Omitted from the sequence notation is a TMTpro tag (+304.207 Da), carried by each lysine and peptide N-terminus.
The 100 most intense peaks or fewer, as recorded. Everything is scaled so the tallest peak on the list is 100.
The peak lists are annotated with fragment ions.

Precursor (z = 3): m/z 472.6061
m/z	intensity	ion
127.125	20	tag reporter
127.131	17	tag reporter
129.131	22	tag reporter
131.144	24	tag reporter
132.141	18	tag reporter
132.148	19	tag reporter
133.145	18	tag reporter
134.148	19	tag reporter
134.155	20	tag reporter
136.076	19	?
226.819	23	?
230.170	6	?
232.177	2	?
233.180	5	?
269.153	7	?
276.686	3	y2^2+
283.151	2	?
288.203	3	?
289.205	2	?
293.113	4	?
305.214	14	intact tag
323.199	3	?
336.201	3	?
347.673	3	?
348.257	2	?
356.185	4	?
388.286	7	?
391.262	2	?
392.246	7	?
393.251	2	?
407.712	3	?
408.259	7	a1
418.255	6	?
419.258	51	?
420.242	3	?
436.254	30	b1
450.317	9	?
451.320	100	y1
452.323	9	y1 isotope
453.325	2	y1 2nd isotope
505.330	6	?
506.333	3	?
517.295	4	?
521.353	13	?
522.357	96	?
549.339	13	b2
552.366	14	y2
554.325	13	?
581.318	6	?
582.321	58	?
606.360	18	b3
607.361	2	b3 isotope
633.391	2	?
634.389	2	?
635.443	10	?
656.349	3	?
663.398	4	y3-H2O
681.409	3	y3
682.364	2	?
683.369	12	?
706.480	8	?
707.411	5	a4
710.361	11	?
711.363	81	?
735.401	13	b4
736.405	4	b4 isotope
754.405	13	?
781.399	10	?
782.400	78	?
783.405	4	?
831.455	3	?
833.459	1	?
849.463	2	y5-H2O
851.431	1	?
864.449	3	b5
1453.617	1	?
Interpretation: MIGEETK - very high
Mods: only the fixed ones
Molecular formula: C49[13C]14H108N10[15N]4O19S
Monoisotopic mass: 1414.7987 Da
Error: -1.6 ppm
Explained intensity: 41%
Observed mass: 1414.796 Da
Residues whose order the peaks leave open: none

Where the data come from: Enzyme used for proteolysis: trypsin. The instrument was Orbitrap Fusion Lumos.